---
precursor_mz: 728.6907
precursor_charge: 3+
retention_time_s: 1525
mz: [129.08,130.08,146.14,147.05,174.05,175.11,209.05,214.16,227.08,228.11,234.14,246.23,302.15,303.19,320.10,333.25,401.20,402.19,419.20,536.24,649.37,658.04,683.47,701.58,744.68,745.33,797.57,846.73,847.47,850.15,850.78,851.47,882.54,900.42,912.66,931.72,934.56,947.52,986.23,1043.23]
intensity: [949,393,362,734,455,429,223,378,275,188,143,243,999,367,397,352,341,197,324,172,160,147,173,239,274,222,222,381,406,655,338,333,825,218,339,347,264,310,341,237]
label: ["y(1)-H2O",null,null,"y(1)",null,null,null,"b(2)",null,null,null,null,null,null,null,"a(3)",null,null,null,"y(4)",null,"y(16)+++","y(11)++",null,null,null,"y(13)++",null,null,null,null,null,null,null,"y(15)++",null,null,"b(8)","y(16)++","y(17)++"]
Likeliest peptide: VNFTEIDKNSKEQDNQFK
Confidence: strong, 90%
Other contenders: none
Modifications: none | Formula: C94H146N26O34 | Organism: Homo sapiens

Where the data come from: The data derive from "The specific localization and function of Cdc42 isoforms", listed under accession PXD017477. organism=Homo sapiens. Conditions of this sample: strain: HEK; material: cell lysate; extract: GFP-Trap immunoprecipitation, on-bead trypsin/LysC digest; time: 2 days after transfection. The protease here was trypsin. Peptides were fragmented with HCD and the spectra were recorded on Orbitrap Fusion. The fragment scans are low resolution (about ±0.5 m/z).